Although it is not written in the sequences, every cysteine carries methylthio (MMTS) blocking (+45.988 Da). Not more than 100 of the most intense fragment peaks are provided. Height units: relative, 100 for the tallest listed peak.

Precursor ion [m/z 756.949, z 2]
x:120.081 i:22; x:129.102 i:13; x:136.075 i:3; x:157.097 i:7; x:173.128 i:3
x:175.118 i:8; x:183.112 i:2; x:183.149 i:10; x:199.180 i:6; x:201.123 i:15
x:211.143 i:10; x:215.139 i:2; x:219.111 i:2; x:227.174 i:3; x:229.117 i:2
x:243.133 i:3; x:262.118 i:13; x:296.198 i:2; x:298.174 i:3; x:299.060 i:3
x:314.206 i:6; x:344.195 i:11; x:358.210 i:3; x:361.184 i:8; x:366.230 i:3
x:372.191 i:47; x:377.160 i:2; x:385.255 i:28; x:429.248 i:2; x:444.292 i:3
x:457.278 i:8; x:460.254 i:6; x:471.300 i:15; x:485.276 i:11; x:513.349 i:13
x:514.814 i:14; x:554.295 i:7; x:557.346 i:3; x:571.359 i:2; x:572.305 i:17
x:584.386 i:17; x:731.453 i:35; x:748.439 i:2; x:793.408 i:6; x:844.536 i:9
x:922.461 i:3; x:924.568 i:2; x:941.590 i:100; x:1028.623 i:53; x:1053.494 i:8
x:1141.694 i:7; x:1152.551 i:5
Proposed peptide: [Gln->pyro-Glu]-QFLLSPIFAKPLR
ID confidence: secure
Other candidates: none
Matched intensity: 84%
Cleavages seen: 9 of 12
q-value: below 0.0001
Observed mass: 1511.883 Da
Order not shown by the fragments: Q1-L3, P11-L12
Labelled peaks:
m/z 120.081: F immonium
m/z 173.128: int LS-CO
m/z 175.118: y1+
m/z 183.112: int LS-H2O
m/z 183.149: int PI-CO
m/z 199.180: int LL-CO
m/z 201.123: int LS
m/z 211.143: int PI
m/z 219.111: int FA
m/z 227.174: int LL
m/z 296.198: int LLS-H2O
m/z 298.174: int LSP
m/z 314.206: int LLS
m/z 344.195: a3+
m/z 358.210: int PIF
m/z 366.230: y6++
m/z 372.191: b3+
m/z 385.255: y3+
m/z 429.248: int PIFA
m/z 457.278: a4+
m/z 471.300: y8++
m/z 485.276: b4+
m/z 513.349: y4+
m/z 514.814: y9++
m/z 554.295: b5-H2O+
m/z 557.346: int PIFAK
m/z 571.359: y10++
m/z 572.305: b5+
m/z 584.386: y5+
m/z 731.453: y6+
m/z 748.439: prec-NH3++
m/z 844.536: y7+
m/z 924.568: y8-NH3+
m/z 941.590: y8+
m/z 1028.623: y9+

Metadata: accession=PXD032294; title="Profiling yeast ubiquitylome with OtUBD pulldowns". Sampled organism(s): Saccharomyces cerevisiae. Experimental condition: material: whole cell lysate, affinity pulldown eluate; medium: YPD; time: mid-exponential phase. For digestion, trypsin was used. The experiment used Q Exactive as its mass spectrometer.